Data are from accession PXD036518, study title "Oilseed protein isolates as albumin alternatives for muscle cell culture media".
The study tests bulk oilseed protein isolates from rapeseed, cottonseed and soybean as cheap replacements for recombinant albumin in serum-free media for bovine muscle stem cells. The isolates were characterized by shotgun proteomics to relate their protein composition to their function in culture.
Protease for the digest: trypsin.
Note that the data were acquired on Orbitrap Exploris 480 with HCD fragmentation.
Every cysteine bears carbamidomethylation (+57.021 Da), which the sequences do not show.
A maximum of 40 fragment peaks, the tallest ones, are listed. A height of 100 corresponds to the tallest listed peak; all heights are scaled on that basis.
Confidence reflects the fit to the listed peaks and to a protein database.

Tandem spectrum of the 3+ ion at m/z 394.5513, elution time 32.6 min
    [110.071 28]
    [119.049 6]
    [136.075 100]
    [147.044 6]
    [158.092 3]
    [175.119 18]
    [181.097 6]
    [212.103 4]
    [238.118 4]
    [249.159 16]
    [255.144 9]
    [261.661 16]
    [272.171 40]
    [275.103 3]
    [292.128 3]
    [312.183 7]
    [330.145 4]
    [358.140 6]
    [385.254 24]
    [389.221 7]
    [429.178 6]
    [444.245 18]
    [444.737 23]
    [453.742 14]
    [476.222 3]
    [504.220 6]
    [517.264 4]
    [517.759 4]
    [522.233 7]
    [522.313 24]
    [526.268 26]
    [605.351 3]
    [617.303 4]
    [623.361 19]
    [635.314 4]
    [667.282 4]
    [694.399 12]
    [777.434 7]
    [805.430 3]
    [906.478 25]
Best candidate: IYQT(-h2o)ATHLPR
How sure: probable, 90%
Mods: dehydration on T4 | Monoisotopic mass: 1180.6353 Da | Precursor error: -2.7 ppm | Matched intensity: 77% | Cleavages seen: 7 of 9 | Observed mass: 1180.632 Da
Identified fragments: y1 = 175.12, y2 = 272.17, y3 = 385.25, y4 = 522.31, y4++ = 261.66, y5 = 623.36, y5++ = 312.18, y6 = 694.40, y7 = 777.43, y7++ = 389.22, y1-NH3 = 158.09, y2-NH3 = 255.14, y5-H2O = 605.35, y8-H2O++ = 444.25, y8-NH3++ = 444.74, y9-NH3++ = 526.27, a2 = 249.16, int. QT(-h2o) = 212.10, int. YQ = 292.13, imm. H = 110.07, imm. Y = 136.08